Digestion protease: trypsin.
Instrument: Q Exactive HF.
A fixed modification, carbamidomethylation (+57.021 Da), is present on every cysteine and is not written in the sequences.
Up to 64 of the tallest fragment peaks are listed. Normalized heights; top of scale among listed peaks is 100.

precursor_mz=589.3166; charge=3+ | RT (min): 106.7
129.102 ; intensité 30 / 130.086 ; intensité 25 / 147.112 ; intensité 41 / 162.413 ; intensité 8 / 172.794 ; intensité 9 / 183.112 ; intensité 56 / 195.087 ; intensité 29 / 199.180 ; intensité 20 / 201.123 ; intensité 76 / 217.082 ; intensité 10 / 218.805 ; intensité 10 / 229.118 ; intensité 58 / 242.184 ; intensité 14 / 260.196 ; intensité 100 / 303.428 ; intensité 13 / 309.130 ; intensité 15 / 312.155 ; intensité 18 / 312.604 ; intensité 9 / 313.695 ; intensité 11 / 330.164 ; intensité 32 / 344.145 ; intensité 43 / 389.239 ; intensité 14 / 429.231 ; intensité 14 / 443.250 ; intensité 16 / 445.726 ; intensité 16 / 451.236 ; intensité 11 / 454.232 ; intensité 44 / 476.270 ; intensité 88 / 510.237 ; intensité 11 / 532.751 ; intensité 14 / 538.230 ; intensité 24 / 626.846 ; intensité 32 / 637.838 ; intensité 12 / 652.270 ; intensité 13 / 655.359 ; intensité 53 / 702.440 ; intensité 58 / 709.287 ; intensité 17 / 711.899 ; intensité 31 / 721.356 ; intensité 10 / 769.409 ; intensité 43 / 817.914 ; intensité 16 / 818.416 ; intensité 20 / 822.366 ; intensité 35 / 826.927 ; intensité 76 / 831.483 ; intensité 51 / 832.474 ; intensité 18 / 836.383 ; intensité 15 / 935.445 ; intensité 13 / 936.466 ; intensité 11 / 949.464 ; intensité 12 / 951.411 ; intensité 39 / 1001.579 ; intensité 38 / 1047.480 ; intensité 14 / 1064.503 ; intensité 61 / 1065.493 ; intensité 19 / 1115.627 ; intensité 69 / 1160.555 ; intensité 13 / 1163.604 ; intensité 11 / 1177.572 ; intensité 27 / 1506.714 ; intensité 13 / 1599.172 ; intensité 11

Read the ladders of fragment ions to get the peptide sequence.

The uncharged mass of the precursor at m/z 589.3166 (3+) is 1764.928 Da.

y series | from C-terminus | start H2O + H+ (19.018):
y1 147.112: +128.094 = K
y2 260.196: +113.084 = L/I
y3 389.239: +129.043 = E
y4 476.270: +87.031 = S
y6 702.440: +226.170 = maybe L/I + L/I
y7 831.483: +129.043 = E
y9 1001.579: +170.096 = a gap (could be A + V, or G + L/I, in either order)
y10 1115.627: +114.048 = N
From the last y ion to the whole peptide (MH+): 650.31 = a gap of unknown composition

Reading the b ions from the N-terminus, with a proton (1.007) as the start:
b2 229.118: +228.111 = a gap (could be D + L/I, or E + V, or M + P, in either order)
b3 344.145: +115.027 = D
b(n) 822.366: +478.221 = a gap of unknown composition
b(n) 935.445: +113.079 = L/I
b(n) 1064.503: +129.058 = E
b(n) 1177.572: +113.069 = L/I
b(n) 1506.714: +329.142 = a gap of unknown composition
Spacing between the final b ion and MH+ minus water: 241.21 = a gap of unknown composition

From b 344.145, y 1115.627 and the neutral mass: 307.17 = a gap of unknown composition
From b 822.366, y 1001.579 and the neutral mass: 57.00 = G
From b 1177.572, y 476.270 and the neutral mass: 113.10 = L/I

Together the steps give [228.111 Da]D[307.17 Da]NGLELLSELK, with each open stretch written as its mass. Read L as L or I.

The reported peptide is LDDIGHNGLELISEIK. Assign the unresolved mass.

The gap of 228.111 is LD, calculated 228.111.
The gap of 307.17 is IGH, calculated 307.164.
Total: 1764.926 Da calculated, 1764.928 Da from the precursor.

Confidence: high, 99%
Annotated peaks: 129.102 = y1-H2O, 130.086 = y1-NH3, 147.112 = y1, 195.087 = internal GH, 201.123 = a2, 217.082 = internal SE, 229.118 = b2, 242.184 = y2-H2O, 260.196 = y2, 309.130 = internal GHN, 312.155 = internal ISE-H2O, 330.164 = internal ISE, 344.145 = b3, 389.239 = y3, 443.250 = internal ELIS, 476.270 = y4, 532.751 = b10(2+), 626.846 = y11(2+), 655.359 = y12(2+), 702.440 = y6, 711.899 = y13(2+), 769.409 = y14(2+), 817.914 = y15-H2O(2+), 818.416 = y15-NH3(2+), 822.366 = b8, 826.927 = y15(2+), 831.483 = y7, 935.445 = b9, 1001.579 = y9, 1047.480 = b10-NH3, 1064.503 = b10, 1115.627 = y10, 1160.555 = b11-NH3, 1177.572 = b11, 1506.714 = b14